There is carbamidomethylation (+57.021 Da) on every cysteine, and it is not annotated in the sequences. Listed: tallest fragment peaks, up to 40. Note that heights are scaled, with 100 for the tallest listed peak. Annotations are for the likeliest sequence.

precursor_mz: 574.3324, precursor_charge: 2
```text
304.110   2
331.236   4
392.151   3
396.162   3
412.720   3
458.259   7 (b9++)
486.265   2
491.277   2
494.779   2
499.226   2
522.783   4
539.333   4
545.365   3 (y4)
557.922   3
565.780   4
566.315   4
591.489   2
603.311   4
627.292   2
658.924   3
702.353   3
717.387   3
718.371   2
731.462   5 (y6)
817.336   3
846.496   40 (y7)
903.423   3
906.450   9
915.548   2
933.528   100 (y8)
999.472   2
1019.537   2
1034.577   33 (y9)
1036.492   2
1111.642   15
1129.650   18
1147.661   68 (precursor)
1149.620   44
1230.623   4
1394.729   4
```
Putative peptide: LTSDSVKLAK[+86.0368], probability 0.55 or LTSDSVK[+86.0368]LAK, probability 0.35
The fragments leave the site open.

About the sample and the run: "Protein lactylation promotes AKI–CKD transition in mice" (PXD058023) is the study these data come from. The sample was sourced from Mus musculus. Sample details: material: kidney. The digest was prepared with trypsin. Instrument | timsTOF Pro. The software merged each recognised isotope cluster into one peak at charge 1.